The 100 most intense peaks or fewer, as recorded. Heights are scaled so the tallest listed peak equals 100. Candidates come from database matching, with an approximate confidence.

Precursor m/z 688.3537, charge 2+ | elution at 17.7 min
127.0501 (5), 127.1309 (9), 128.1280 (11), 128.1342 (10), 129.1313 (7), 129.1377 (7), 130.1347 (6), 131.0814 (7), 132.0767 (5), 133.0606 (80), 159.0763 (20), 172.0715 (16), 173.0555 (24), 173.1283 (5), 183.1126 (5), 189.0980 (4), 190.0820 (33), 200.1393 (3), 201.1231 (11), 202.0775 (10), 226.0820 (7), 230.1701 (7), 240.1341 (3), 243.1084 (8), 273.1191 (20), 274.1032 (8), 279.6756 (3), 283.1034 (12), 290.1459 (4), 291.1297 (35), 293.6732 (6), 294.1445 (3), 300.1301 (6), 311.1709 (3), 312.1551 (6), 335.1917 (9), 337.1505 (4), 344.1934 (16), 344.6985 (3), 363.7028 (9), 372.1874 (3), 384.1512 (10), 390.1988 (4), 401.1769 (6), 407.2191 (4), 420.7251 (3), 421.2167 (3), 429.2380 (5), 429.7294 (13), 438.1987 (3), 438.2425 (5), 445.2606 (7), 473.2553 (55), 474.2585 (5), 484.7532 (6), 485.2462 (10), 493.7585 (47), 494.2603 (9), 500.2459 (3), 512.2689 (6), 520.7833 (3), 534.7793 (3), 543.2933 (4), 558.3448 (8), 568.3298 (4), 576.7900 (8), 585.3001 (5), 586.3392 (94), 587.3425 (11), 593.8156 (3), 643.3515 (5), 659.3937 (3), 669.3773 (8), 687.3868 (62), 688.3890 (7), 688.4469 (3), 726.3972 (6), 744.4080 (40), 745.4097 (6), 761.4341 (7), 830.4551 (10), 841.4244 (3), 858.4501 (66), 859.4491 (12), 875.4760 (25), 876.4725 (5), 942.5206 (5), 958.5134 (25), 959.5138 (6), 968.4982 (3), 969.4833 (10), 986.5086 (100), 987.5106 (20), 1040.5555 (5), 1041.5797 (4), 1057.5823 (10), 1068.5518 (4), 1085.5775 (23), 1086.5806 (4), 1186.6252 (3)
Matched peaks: 133.0606 -> y1+ +N, 190.0820 -> y2+ +G, 291.1297 -> y3+ +T, 390.1988 -> y4+ +V, 473.2553 -> b2+ +(tmt)-NE, 586.3392 -> b3+ +I, 744.4080 -> b5+ +TG, 858.4501 -> b6+ +N, 986.5086 -> b7+ +Q, 1085.5775 -> b8+ +V, 1186.6252 -> b9+ +T, 172.0715 -> y2-H2O+, 173.0555 -> y2-NH3+, 273.1191 -> y3-H2O+, 274.1032 -> y3-NH3+, 372.1874 -> y4-H2O+, 500.2459 -> y5-H2O+, 568.3298 -> b3-H2O+, 669.3773 -> b4-H2O+, 726.3972 -> b5-H2O+, 841.4244 -> b6-NH3+, 968.4982 -> b7-H2O+, 969.4833 -> b7-NH3+, 1068.5518 -> b8-NH3+, 445.2606 -> a2+, 558.3448 -> a3+, 830.4551 -> a6+, 958.5134 -> a7+, 1057.5823 -> a8+, 131.0814 -> internal-TG-CO, 159.0763 -> internal-TG, 173.1283 -> internal-VT-CO, 183.1126 -> internal-VT-H2O, 201.1231 -> internal-VT, 243.1084 -> internal-NQ, 300.1301 -> internal-GNQ, 401.1769 -> internal-TGNQ, 230.1701 -> whole tag, 127.1309 -> reporter, 128.1280 -> reporter, 128.1342 -> reporter, 129.1313 -> reporter, 129.1377 -> reporter, 130.1347 -> reporter, 474.2585 -> b2+ isotope, 587.3425 -> b3+ isotope, 745.4097 -> b5+ isotope, 859.4491 -> b6+ isotope, 959.5138 -> a7+ isotope, 987.5106 -> b7+ isotope, 1086.5806 -> b8+ isotope
Match: (tmt)-NEITGNQVTGN
Est. probability: 0.99
Other contenders: none close
Elemental formula: C53[13C]4H95N16[15N]O22
Error: -1.0 ppm
Matched intensity: 69%
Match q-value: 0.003
Cleavage: one end was not made by the enzyme
Order not fixed by the main ion series: N1-E2, T4-G5

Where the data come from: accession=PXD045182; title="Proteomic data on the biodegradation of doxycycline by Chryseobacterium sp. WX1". Sample species: Chryseobacterium sp. P567. Experimental condition: strain: WX1; material: cells; time: 24 h; medium: doxycycline degradation medium. The digestion used trypsin. The peptide ions were fragmented by HCD; the mass spectrometer was Orbitrap Exploris 480.